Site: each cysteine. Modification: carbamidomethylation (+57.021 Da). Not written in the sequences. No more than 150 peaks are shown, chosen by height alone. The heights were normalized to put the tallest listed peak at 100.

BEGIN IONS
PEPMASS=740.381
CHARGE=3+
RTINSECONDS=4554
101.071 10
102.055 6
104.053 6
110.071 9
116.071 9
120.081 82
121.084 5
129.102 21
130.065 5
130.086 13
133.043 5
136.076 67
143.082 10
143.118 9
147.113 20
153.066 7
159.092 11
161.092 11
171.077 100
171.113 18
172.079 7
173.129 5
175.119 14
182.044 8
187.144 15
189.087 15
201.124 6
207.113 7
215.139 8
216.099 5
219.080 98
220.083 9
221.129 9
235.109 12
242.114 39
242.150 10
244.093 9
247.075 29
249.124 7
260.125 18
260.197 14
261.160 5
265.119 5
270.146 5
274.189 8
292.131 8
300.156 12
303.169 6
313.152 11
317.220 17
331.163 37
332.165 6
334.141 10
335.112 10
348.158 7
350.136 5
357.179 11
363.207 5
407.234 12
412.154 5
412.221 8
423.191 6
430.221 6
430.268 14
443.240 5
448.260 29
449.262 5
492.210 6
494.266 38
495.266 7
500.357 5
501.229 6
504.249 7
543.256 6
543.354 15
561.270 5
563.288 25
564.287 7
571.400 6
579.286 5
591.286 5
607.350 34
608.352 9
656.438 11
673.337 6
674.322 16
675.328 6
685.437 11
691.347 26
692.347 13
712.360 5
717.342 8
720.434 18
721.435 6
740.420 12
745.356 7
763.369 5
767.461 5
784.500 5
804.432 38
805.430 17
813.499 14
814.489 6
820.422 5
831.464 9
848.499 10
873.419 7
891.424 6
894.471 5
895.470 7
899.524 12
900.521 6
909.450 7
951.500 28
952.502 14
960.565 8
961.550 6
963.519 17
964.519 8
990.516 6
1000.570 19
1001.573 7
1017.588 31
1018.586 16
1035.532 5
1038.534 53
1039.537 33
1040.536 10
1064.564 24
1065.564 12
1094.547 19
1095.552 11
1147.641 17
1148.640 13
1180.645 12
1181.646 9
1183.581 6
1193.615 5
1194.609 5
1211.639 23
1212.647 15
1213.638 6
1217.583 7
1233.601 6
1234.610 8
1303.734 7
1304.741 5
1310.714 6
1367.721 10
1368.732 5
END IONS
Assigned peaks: 147.113 y(1) +K, 260.197 y(2) +L, 407.234 y(3) +M(+15.99), 494.266 y(4) +S, 607.350 y(5) +L, 720.434 y(6) +L, 848.499 y(7) +Q, 963.519 y(8) +D, 1064.564 y(9) +T, 1211.639 y(10) +F, 1310.714 y(11) +V, 1367.721 y(12) +G, 189.087 b(2) +ST, 260.125 b(3) +A, 331.163 b(4) +A, 129.102 y(1)-H2O, 130.086 y(1)-NH3, 430.268 y(4)-CH4SO, 543.354 y(5)-CH4SO, 656.438 y(6)-CH4SO, 784.500 y(7)-CH4SO, 831.464 y(7)-NH3, 899.524 y(8)-CH4SO, 1000.570 y(9)-CH4SO, 1147.641 y(10)-CH4SO, 1194.609 y(10)-NH3, 1303.734 y(12)-CH4SO, 171.077 b(2)-H2O, 242.114 b(3)-H2O, 313.152 b(4)-H2O, 412.221 b(5)-H2O, 763.369 b(8)-H2O, 891.424 b(10)-H2O, 161.092 a(2), 303.169 a(4), 143.082 int. AA, 143.118 int. AV-CO, 171.113 int. AV, 173.129 int. LS-CO, 201.124 int. LS, 207.113 int. YA-CO, 216.099 int. DQ-CO, 221.129 int. FT-CO, 235.109 int. YA, 242.150 int. QL, 244.093 int. DQ, 249.124 int. FT, 265.119 int. TY, 292.131 int. YAG, 348.158 int. LSM(+15.99), 357.179 int. DQL, 423.191 int. STYA, 492.210 int. FTDQ, 101.071 Q immonium, 104.053 M immonium, 120.081 F immonium, 136.076 Y immonium, 121.084 F immonium 13C, 172.079 b(2)-H2O 13C, 332.165 b(4) 13C, 495.266 y(4) 13C, 608.352 y(5) 13C, 721.435 y(6) 13C, 900.521 y(8)-CH4SO 13C, 964.519 y(8) 13C, 1001.573 y(9)-CH4SO 13C, 1065.564 y(9) 13C, 1148.640 y(10)-CH4SO 13C, 1212.647 y(10) 13C, 1304.741 y(12)-CH4SO 13C, 1368.732 y(12) 13C
Potential peptides: {"STAAVSTYAGVFTDQLLSM(+15.99)LK": 0.99}
Modifications: oxidation on M19 | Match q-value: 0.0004 | From protein: Apolipoprotein C-II (APOC2, A0A6J2F1S5) | Protein positions: 78-98 | Protein's organism: Zalophus californianus | Order not fixed by the main ion series: S1-T2, V5-A9

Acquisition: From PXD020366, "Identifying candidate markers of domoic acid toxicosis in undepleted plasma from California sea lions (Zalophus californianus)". This sample is of Zalophus californianus origin. Sample details: material: plasma, undepleted. Digestion of the proteins employed trypsin. The peptides were measured on Orbitrap Fusion Lumos.